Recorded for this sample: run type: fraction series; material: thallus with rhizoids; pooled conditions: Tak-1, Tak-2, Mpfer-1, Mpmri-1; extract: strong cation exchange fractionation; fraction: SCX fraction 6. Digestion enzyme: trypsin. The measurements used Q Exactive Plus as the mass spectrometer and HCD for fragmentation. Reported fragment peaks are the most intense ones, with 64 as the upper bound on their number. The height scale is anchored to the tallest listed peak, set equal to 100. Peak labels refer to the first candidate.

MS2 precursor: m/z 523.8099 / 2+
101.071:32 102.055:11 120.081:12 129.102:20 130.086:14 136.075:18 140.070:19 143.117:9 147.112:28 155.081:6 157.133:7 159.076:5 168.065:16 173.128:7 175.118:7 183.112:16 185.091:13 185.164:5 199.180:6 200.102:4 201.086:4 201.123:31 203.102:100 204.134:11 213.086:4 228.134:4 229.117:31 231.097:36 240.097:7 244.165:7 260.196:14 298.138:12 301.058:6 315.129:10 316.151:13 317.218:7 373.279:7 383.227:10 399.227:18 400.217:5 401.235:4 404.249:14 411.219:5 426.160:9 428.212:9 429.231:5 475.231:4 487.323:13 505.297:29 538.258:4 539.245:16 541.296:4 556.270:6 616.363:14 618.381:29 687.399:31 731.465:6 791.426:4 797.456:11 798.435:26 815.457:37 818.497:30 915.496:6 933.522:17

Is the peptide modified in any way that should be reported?
None to report.

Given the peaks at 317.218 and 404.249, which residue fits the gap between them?
A residue mass of 87.032, that of serine (S), matches the observed gap of 87.031.

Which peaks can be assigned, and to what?
201.123 a2 | 229.117 b2 | 818.497 y8 | 505.297 y5 | 618.381 y6 | 147.112 y1 | 129.102 y1-H2O | 933.522 y9 | 404.249 y4 | 130.086 y1-NH3 | 316.151 b3 | 298.138 b3-H2O | 204.134 y2 | 317.218 y3 | 731.465 y7 | 429.231 b4 | 411.219 b4-H2O | 401.235 y8-NH3^2+

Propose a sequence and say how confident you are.
LDSLITSLGK (secure)